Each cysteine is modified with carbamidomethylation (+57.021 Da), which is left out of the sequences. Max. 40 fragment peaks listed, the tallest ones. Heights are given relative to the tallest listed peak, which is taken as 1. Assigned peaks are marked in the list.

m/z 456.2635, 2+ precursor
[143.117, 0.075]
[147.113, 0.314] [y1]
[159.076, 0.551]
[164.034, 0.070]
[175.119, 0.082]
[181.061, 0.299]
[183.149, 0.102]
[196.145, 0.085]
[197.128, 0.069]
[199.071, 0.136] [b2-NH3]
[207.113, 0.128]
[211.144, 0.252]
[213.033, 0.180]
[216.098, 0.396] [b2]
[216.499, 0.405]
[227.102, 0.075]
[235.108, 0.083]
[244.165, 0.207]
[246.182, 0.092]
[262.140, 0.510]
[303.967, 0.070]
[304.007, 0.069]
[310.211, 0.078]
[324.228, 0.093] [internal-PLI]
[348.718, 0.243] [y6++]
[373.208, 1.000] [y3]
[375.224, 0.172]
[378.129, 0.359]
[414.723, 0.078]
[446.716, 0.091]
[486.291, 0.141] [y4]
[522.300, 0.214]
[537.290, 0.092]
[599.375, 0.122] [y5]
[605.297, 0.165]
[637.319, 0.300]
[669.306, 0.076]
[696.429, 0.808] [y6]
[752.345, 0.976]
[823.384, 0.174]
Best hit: SQPLIPEK 0.99
Modified residues: none; Monoisotopic mass: 910.5124 Da; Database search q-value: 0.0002; Source protein: WASH complex subunit 2A (WASHC2A, F1MTG3); Residues the ladder does not order: S1-Q2, P6-E7
Probably mixed in: SADDFIDK, charge 2, m/z 455.71; its peaks: b2 159.076, y2 262.140, y3 375.224, y5 637.319, y6 752.345, y7 823.384

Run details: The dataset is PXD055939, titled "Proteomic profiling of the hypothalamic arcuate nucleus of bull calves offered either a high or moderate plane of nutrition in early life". Taxonomy: Bos taurus. The study asks how a high versus moderate plane of nutrition from 2 to 12 weeks of age affects the proteome of the hypothalamic arcuate nucleus in dairy bull calves, in the context of earlier reproductive development. Arcuate nucleus tissue was collected at 12 weeks of age from calves in both diet groups and analysed by label-free proteomics, alongside miRNA and mRNA sequencing. Sample details: material: hypothalamic arcuate nucleus. enzyme=trypsin. Fragmentation by HCD; spectra measured on Q Exactive HF.